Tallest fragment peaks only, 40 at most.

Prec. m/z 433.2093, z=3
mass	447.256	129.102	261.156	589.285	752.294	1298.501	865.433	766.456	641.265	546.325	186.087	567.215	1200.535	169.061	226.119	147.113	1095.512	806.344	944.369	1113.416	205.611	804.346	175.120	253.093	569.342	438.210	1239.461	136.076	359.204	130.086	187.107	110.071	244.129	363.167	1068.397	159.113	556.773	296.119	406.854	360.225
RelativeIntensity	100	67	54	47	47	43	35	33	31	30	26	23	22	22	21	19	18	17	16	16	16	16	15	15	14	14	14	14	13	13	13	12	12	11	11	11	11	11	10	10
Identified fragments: y1 = 147.113, y2 = 261.156, y3 = 360.225, y4 = 447.256, y5 = 546.325, y10^2+ = 556.773, b2 = 186.087, b5 = 567.215, b7 = 752.294, y1-18 = 129.102, y1-17 = 130.086, y2-17 = 244.129, y10-17 = 1095.512, b2-17 = 169.061, int(VS-28) = 159.113, int(VS) = 187.107, int(DH) = 253.093, imm H = 110.071
Proposed peptide: GQDHEGQVSVNK
Match probability: 0.99
Alternative assignments: none in contention
Mass error: +0.2 ppm | Explained intensity: 53% | Backbone bonds with an ion: 7 of 11 | Source protein: Uncharacterized protein (A0A913X2H0) | Location: 274-285 | Residues the ladder does not order: G1-Q2, D3-E5, G6-Q7

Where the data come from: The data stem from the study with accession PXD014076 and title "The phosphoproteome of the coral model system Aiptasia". Derived from Exaiptasia diaphana. Enzymatic digestion was performed using trypsin. Peaks come from MaxQuant's processed lists, in which most multiply charged fragments are given as 1+.